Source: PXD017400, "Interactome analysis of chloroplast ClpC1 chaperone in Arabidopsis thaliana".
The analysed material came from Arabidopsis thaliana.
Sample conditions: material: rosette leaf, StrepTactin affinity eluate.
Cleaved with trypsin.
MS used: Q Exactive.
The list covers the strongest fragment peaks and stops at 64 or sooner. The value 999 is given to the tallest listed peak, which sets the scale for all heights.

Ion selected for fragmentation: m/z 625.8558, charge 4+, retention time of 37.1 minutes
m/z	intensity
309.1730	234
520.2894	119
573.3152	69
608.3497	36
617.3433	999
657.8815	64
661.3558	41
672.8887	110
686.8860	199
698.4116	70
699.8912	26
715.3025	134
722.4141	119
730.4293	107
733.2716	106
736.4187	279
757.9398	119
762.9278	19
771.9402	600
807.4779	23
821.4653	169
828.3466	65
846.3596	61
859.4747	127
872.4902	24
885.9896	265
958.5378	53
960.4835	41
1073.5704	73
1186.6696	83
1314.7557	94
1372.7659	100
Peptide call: VEVEKIIGRGSGFVAVEIPFTPR
P(correct): 90%
Also possible: none found
Modified residues: none | Share of listed intensity explained: 72% | Backbone bonds with an ion: 8 of 22 | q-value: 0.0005 | Observed mass: 2499.394 Da | Stretches of unproven order: V1-I6, I7-F13, F20-R23
Peak annotations:
y5 2+	309.1730
y4	520.2894
y5	617.3433
b13 2+	686.8860
b6	698.4116
y6	730.4293
b14 2+	736.4187
b15-H2O 2+	762.9278
b15 2+	771.9402
b16 2+	821.4653
y7	859.4747
b17 2+	885.9896
y8	958.5378
b13	1372.7659